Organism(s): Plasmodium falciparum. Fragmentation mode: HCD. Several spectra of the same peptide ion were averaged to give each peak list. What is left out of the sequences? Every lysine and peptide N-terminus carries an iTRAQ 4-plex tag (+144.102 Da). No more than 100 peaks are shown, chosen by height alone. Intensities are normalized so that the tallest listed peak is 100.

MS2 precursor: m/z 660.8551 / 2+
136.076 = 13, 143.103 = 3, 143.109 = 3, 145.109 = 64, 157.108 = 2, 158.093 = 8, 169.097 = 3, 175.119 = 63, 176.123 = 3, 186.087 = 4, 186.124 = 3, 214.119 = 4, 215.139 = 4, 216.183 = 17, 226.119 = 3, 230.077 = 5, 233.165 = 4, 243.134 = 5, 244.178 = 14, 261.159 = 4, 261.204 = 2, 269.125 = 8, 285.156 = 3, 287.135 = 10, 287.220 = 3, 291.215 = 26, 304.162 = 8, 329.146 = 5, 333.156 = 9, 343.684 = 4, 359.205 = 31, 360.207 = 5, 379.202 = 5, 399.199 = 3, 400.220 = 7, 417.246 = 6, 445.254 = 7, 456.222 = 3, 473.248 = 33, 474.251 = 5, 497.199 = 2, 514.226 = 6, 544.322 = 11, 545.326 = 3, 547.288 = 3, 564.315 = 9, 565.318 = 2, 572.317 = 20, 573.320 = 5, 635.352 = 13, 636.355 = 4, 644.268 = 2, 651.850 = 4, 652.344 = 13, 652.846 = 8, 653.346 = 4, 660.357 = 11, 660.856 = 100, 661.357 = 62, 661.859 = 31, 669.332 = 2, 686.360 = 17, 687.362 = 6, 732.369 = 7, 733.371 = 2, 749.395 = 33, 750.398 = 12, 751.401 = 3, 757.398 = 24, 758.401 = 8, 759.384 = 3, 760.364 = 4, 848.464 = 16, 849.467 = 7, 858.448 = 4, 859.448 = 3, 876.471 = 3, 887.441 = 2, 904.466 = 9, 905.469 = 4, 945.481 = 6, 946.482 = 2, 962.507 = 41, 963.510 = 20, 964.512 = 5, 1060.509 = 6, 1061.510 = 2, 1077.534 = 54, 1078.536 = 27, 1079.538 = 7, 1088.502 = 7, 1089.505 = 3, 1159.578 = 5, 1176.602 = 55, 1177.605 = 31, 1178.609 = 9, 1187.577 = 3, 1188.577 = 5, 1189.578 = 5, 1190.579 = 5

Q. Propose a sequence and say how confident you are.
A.
* VDNVNAFIER (prob. 0.99)

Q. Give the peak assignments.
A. 660.86 parent²⁺, 145.11 tag ion, 175.12 y1, 661.36 parent²⁺ M+1, 1077.53 y9, 962.51 y8, 473.25 b3, 749.40 y6, 661.86 parent²⁺ M+2, 359.21 b2, 1078.54 y9 M+1, 757.40 b6, 572.32 b4, 963.51 y8 M+1, 686.36 b5, 216.18 a1, 848.46 y7, 244.18 b1, 652.34 parent-NH3²⁺, 635.35 y5, 750.40 y6 M+1, 544.32 a4, 287.14 y2-NH3, 904.47 b7, 564.32 y4, 333.16 internal NAF, 158.09 y1-NH3, 758.40 b6 M+1, 304.16 y2, 652.85 parent-NH3²⁺ M+1, 400.22 y3-NH3, 1079.54 y9 M+2, 445.25 a3, 849.47 y7 M+1, 732.37 y6-NH3, 417.25 y3, 945.48 y8-NH3, 1060.51 y9-NH3, 687.36 b5 M+1, 964.51 y8 M+2, 329.15 internal DNV, 474.25 b3 M+1, 230.08 internal DN, 573.32 b4 M+1, 243.13 internal IE, 360.21 b2 M+1, 214.12 internal NV, 186.09 internal NA, 636.36 y5 M+1, 261.16 internal FI, 905.47 b7 M+1, 653.35 parent-NH3²⁺ M+2, 233.17 internal FI-CO, 215.14 internal IE-CO, 651.85 parent-H2O²⁺, 399.20 internal NVNA, 285.16 internal VNA, 547.29 y4-NH3, 176.12 y1 M+1, 751.40 y6 M+2, 456.22 b3-NH3, 876.47 a7, 186.12 internal NV-CO, 545.33 a4 M+1, 1061.51 y9-NH3 M+1, 565.32 y4 M+1, 733.37 y6-NH3 M+1, 157.11 y1-H2O, 669.33 b5-NH3, 946.48 y8-NH3 M+1, 887.44 b7-NH3

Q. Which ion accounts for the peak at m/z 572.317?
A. You are looking at b4 at m/z 572.317, which corresponds to the first 4 residues (VDNV), charge 1+.

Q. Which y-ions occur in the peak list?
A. y1, y2, y3, y4, y5, y6, y7, y8 and y9.

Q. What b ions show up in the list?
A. b1, b2, b3, b4, b5, b6 and b7.